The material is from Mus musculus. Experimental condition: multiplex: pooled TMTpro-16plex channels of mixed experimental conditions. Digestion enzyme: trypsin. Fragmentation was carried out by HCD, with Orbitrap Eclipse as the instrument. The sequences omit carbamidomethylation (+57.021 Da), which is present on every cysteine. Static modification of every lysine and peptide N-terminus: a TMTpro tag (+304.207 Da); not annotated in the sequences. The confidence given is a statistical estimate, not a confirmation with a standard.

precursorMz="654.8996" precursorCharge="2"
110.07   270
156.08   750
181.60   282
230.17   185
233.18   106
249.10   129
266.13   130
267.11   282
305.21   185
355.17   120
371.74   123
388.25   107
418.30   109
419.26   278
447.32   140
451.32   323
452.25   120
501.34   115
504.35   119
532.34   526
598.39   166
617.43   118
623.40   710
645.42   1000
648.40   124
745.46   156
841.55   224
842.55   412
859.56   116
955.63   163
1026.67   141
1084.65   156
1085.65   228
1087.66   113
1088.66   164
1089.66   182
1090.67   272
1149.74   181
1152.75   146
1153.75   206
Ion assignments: 156.08 y1 +H; 355.17 y3 +AQ; 419.26 b1 +N; 532.34 b2 +L; 645.42 b3 +L; 841.55 b5 +PV; 266.13 y2-H2O; 267.11 y2-NH3; 504.35 a2; 617.43 a3; 110.07 imm. H; 305.21 cleaved tag
Hits: {"NLLPVLAQH": "firm"}
Modifications: only the fixed ones; Elemental formula: C54[13C]7H102N14[15N]2O15; Precursor error: -3.0 ppm; Share of listed intensity explained: 43%; Cleavages seen: 6 of 8; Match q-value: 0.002; Protein match: Myb-binding protein 1A (Mybbp1a, Q7TPV4); Neutral mass: 1307.785 Da; Peptide ends: one end was not made by the enzyme